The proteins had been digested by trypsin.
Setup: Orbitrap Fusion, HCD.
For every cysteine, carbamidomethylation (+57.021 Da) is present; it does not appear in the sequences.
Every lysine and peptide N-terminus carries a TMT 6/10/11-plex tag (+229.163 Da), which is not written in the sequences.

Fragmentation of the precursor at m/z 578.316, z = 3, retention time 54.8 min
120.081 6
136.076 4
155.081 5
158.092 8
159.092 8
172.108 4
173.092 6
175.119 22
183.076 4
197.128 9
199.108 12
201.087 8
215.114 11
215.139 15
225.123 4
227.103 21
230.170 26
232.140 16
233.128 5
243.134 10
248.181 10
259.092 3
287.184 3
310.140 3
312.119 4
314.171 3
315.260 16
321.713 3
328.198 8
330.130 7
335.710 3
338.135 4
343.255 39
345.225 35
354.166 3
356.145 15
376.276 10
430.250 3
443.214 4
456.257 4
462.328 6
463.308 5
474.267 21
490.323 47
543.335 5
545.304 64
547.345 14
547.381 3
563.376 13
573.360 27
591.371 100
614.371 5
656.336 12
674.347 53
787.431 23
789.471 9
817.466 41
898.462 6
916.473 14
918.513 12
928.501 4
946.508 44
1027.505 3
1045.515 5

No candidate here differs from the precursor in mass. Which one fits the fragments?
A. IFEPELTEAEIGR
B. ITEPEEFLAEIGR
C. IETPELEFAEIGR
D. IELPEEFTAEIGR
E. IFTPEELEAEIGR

E; IFTPEELEAEIGR. Looking at matched b and y ions, we get 8 for A, 6 for B, 6 for C, 6 for D and 14 for E.

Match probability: 0.99
Fragment ions: [(120.081, "imm. F"), (158.092, "y1-NH3"), (173.092, "int(EA-CO)"), (175.119, "y1"), (183.076, "int(EA-H2O)"), (199.108, "int(TP)"), (201.087, "int(EA)"), (215.114, "y2-NH3"), (215.139, "int(EL-CO)"), (225.123, "int(EL-H2O)"), (227.103, "int(PE)"), (230.170, "tag ion"), (232.140, "y2"), (243.134, "int(EL)"), (259.092, "int(EE)"), (312.119, "int(EAE-H2O)"), (314.171, "int(LEA)"), (315.260, "a1"), (328.198, "y3-NH3"), (330.130, "int(EAE)"), (338.135, "int(PEE-H2O)"), (343.255, "b1"), (345.225, "y3"), (356.145, "int(PEE)"), (443.214, "int(ELEA)"), (456.257, "y4-H2O"), (462.328, "a2"), (474.267, "y4"), (490.323, "b2"), (545.304, "y5"), (563.376, "a3"), (573.360, "b3-H2O"), (591.371, "b3"), (656.336, "y6-H2O"), (674.347, "y6"), (787.431, "y7"), (789.471, "a5"), (817.466, "b5"), (898.462, "y8-H2O"), (916.473, "y8"), (918.513, "a6"), (928.501, "b6-H2O"), (946.508, "b6"), (1027.505, "y9-H2O"), (1045.515, "y9")]